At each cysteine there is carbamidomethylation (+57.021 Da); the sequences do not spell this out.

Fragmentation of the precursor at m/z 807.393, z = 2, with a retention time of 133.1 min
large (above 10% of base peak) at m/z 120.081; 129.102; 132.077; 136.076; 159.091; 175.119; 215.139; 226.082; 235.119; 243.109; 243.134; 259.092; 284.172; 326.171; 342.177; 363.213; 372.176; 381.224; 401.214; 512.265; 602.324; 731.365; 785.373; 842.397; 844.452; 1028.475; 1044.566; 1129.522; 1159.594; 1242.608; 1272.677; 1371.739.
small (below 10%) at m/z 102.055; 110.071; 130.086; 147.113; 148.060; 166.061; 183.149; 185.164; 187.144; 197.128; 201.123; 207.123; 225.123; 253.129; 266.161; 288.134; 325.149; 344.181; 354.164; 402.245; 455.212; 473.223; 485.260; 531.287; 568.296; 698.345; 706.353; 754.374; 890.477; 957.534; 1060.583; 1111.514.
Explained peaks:
y1 +K	147.113
y2 +H	284.172
y3 +P	381.224
y4 +M	512.265
y5 +W	698.345
y6 +S	785.373
y7 +G	842.397
y8 +W	1028.475
y9 +T	1129.522
y10 +L	1242.608
b2 +LE	243.134
b3 +E	372.176
b4 +L	485.260
y1-H2O	129.102
y1-NH3	130.086
y2-H2O	266.161
y3-H2O	363.213
y9-H2O	1111.514
b2-H2O	225.123
b3-H2O	354.164
b5-H2O	568.296
b6-H2O	754.374
a2	215.139
a3	344.181
internal PH-CO	207.123
internal PH	235.119
internal EE	259.092
internal TW	288.134
internal EELT	473.223
immonium E	102.055
immonium H	110.071
immonium W	159.091
Best match: LEELTWGSWMPHK
Estimated probability: 99%
Elemental formula: C75H108N18O20S
Calculated monoisotopic mass: 1612.7708 Da
Bonds covered: 11 of 12
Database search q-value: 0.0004
Order not shown by the fragments: L1-E2

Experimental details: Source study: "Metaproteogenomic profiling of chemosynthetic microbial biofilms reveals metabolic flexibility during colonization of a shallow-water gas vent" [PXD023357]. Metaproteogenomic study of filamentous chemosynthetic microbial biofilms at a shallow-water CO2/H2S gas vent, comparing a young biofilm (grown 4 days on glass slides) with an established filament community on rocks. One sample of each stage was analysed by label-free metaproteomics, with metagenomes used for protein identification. Recorded for this sample: organism: microbial mat metagenome (Epsilon- and Gammaproteobacteria); material: filamentous microbial biofilm; setting: shallow-water marine gas vent, about 3 m depth; extract: total protein, Laemmli buffer and urea, in-gel trypsin digest; method: label-free nanoLC-MS/MS, C18, Q Exactive HF, data-dependent acquisition. Enzyme used for proteolysis: trypsin.